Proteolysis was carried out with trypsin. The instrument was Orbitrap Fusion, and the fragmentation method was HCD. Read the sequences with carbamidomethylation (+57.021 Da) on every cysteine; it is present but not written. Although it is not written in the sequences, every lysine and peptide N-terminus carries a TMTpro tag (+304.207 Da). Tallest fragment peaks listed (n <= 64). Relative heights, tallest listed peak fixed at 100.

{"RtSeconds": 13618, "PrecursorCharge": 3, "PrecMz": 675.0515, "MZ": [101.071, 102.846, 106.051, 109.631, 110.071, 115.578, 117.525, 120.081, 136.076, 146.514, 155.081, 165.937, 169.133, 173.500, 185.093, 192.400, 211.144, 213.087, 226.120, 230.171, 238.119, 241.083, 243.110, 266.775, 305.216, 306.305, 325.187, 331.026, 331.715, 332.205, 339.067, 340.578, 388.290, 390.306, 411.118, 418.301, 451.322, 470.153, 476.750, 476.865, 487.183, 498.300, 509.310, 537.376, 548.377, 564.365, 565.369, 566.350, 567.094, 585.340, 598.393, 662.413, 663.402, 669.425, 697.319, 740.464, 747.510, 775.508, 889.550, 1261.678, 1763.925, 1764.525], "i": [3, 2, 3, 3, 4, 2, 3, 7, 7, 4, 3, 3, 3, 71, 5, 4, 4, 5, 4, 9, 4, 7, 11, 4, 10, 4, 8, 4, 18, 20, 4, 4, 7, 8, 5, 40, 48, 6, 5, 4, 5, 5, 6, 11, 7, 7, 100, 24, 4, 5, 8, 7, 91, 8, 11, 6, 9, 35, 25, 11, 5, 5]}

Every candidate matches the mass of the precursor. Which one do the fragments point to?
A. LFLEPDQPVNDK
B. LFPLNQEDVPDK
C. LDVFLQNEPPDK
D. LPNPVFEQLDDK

Best fit: B

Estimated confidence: high
Labelled peaks: y1 (451.322), y2 (566.350), y3 (663.402), y3^2 (332.205), b1 (418.301), b2 (565.369), b4 (775.508), b5 (889.550), b8 (1261.678), a1 (390.306), a2 (537.376), a4 (747.510), int(PD-CO) (185.093), int(PL) (211.144), int(PD) (213.087), int(NQ) (243.110), int(PLN) (325.187), int(NQED) (487.183), int(PLNQED) (697.319), imm(Q) (101.071), imm(F) (120.081), whole tag (305.216)